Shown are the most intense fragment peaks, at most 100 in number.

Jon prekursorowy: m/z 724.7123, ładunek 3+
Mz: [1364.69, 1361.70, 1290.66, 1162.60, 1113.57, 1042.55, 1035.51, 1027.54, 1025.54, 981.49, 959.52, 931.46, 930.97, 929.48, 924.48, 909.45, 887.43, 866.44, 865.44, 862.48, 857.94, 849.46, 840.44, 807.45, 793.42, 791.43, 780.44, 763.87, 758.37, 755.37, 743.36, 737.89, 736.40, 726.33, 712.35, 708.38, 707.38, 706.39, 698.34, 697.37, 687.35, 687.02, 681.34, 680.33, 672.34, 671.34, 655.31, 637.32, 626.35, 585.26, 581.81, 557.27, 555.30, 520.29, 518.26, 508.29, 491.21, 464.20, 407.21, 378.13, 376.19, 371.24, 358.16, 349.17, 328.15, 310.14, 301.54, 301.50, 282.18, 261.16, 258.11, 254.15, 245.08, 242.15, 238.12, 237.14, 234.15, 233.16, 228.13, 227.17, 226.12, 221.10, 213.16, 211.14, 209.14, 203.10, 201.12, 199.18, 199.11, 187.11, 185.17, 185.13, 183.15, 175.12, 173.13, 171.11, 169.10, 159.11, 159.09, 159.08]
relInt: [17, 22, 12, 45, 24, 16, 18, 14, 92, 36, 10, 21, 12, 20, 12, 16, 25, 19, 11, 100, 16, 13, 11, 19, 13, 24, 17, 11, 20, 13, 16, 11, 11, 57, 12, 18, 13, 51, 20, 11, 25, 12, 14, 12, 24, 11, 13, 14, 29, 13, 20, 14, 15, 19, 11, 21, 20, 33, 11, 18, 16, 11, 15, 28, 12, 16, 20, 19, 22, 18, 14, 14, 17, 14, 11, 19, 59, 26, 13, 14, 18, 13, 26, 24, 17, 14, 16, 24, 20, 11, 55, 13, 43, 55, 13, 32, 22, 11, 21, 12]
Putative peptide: LPTEEQLAQHYGVSVLTMR (0.99)
Calculated monoisotopic mass: 2171.1045 Da; Share of listed intensity explained: 36%; Backbone bonds with an ion: 14 of 18; Protein: GntR family transcriptional regulator (OGH68_07290, A0ABY6I2S7); Neutral mass: 2171.115 Da
Fragment assignments: 862.48 y8; 1025.54 y9; 175.12 y1; 706.39 y6; 1162.60 y10; 183.15 a2; 981.49 y17++; 687.35 y18+++ M+1; 672.34 y12-H2O++; 211.14 b2; 1361.70 y12; 698.34 b6; 581.81 y10++; 866.44 y15++; 520.29 y4; 310.14 int(PTE-H2O); 857.94 y15-NH3++; 637.32 y11-NH3++; 793.42 b7-H2O; 328.15 int(PTE); 680.33 b6-H2O; 930.97 y16++; 1290.66 y11; 687.02 y18+++; 407.21 y3; 865.44 b8-NH3; 737.89 y13++

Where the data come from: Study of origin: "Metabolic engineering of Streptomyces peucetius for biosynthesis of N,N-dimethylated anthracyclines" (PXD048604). Species of origin: Streptomyces peucetius subsp. caesius. The proteins underwent trypsin digestion. Instrument and fragmentation method: Q Exactive HF, HCD.